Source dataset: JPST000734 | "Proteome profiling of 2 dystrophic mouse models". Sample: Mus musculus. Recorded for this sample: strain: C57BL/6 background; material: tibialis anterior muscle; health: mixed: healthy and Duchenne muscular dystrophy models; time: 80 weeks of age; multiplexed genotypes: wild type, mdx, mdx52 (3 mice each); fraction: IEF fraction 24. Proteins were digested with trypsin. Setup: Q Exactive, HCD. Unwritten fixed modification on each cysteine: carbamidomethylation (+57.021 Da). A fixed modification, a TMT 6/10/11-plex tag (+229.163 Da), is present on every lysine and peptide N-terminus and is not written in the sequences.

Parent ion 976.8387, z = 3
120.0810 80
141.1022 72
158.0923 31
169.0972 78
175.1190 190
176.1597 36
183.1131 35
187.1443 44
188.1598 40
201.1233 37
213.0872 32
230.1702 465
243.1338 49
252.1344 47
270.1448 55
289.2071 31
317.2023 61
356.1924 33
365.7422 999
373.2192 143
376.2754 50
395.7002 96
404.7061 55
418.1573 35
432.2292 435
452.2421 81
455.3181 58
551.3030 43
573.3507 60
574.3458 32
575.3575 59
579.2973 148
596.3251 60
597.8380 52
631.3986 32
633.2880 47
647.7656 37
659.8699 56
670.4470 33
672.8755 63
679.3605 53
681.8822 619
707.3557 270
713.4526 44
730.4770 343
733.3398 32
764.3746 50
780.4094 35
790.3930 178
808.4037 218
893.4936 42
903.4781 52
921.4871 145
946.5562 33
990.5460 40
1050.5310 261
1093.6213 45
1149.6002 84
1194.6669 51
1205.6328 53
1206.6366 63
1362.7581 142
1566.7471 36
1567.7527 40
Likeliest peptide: SDFQTLEVTSNDPATFTDKPTR
Probability: 0.99
Could also be: none
Modified residues: only the fixed ones
Elemental formula: C122[13C]8H204N30[15N]2O44
Calculated monoisotopic mass: 2927.4918 Da
Precursor error: +0.8 ppm
Intensity explained: 86%
From protein: Platelet endothelial cell adhesion molecule (Pecam1, Q08481)
Species: Mus musculus
Order not shown by the fragments: T9-D12, P13-A14, T17-D18, P20-T21
Interpreted peaks:
mz,ion
175.1190,y1
373.2192,y3
730.4770,y4
365.7422,y4²⁺
946.5562,y6
1093.6213,y7
1194.6669,y8
597.8380,y8²⁺
1362.7581,y10
681.8822,y10²⁺
317.2023,b1
432.2292,b2
579.2973,b3
707.3557,b4
808.4037,b5
921.4871,b6
1050.5310,b7
1149.6002,b8
1566.7471,b12
158.0923,y1-NH3
356.1924,y3-NH3
713.4526,y4-NH3
672.8755,y10-H2O²⁺
790.3930,b5-H2O
903.4781,b6-H2O
289.2071,a1
551.3030,a3
679.3605,a4
780.4094,a5
893.4936,a6
141.1022,internal PA-CO
169.0972,internal PA
183.1131,internal VT-H2O
201.1233,internal VT
213.0872,internal DP
243.1338,internal LE
252.1344,internal PAT-H2O
270.1448,internal PAT
418.1573,internal TSND
455.3181,internal KP
633.2880,internal PATFTD
120.0810,imm(F)
230.1702,tag ion
1567.7527,b12 iso1